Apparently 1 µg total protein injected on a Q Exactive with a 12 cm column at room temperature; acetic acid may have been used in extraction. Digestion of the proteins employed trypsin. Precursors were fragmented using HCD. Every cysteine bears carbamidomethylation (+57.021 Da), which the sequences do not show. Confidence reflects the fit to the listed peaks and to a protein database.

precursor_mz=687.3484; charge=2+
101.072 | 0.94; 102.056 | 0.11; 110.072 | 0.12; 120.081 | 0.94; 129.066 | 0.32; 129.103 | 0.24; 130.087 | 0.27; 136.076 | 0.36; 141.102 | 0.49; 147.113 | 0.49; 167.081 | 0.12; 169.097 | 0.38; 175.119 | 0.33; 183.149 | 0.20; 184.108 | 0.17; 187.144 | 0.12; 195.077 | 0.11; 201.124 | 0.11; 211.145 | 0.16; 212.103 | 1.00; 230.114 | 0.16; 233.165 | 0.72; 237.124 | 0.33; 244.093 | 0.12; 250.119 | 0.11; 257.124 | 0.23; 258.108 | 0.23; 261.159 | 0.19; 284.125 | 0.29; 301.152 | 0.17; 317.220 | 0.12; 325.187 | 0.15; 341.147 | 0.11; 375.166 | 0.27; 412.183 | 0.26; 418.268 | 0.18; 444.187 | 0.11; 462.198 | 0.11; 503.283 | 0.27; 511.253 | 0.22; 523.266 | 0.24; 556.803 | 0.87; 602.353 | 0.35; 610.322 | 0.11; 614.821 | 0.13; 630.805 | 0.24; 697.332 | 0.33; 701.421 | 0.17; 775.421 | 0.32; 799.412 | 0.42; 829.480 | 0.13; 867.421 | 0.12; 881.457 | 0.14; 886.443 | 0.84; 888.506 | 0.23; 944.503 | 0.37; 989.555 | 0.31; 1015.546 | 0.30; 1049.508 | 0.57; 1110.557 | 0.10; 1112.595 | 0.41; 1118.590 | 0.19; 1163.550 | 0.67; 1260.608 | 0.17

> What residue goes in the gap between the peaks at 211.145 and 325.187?
Gap of 114.042 observed, consistent with residue mass 114.043 for asparagine (N).

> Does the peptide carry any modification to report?
No modification to report.

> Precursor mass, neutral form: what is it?
1372.682 Da, where the mass equals 2 times (m/z − 1.00728).

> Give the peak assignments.
175.119: y1; 523.266: y4; 799.412: y6; 886.443: y7; 1049.508: y8; 1163.550: y9; 1260.608: y10; 630.805: y10²⁺; 211.145: b2; 325.187: b3; 183.149: a2; 375.166: int. PNY; 462.198: int. PNYS; 120.081: imm F; 136.076: imm Y

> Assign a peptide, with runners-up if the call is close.
1. IPNYSIYSNFR 99%
Probable co-eluting peptide: IFPADQVVGEAVK, 2+, precursor 686.88. Ions: 147.113: y1; 261.159: b2; 317.220: y3; 503.283: y5; 602.353: y6; 701.421: y7; 829.480: y8; 944.503: y9; 1015.546: y10; 1112.595: y11